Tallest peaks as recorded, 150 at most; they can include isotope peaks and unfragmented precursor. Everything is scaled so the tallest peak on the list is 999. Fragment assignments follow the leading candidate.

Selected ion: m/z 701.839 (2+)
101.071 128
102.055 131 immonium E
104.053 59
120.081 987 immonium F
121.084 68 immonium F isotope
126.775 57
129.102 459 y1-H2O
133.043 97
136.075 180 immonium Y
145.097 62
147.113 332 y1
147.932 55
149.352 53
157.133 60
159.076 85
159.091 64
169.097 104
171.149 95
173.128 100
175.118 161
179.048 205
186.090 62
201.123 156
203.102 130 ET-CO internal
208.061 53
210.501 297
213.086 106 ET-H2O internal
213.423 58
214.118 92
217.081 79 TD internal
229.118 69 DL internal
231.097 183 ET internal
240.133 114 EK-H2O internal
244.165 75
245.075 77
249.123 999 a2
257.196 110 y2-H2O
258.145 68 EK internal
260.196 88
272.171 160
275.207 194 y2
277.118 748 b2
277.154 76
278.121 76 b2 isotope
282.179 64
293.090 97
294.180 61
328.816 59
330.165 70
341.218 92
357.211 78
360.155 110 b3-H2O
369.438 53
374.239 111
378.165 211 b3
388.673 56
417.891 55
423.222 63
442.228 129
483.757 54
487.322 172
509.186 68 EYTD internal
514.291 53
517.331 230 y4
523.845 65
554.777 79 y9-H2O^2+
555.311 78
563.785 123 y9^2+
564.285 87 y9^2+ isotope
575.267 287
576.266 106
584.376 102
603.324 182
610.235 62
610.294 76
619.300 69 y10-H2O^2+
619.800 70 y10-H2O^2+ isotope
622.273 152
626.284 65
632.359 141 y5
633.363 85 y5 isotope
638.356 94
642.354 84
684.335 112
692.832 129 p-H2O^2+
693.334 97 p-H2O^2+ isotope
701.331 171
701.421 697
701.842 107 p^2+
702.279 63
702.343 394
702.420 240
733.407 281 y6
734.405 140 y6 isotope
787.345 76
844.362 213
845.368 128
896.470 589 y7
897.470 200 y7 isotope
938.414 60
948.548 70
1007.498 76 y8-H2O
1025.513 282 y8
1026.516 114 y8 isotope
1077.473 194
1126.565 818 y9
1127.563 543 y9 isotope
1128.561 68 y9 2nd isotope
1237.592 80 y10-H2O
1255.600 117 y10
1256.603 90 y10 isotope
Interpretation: FETEYTDLEKK
Match confidence: 99%
Modified residues: none
Monoisotopic mass: 1401.6664 Da
Explained intensity: 57%
Bonds covered: 9 of 10
Protein match: Myosin-10-like (LOC116307794, A0A6P8J216)
Neutral mass: 1401.663 Da
Residues the ladder does not order: L8-E9
Looks chimeric with: LSEDLGPDPSDEK [z=2] - b2 201.123, b3 330.165, y5 575.267, y7 787.345, y8 844.362

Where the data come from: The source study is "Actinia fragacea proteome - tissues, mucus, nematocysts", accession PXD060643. Organism: Actinia fragacea. Sample details: material: nematocysts; extract: SDT buffer protein extract, trypsin digest. Protease: trypsin. The mass spectrometer used for acquisition was Q Exactive HF.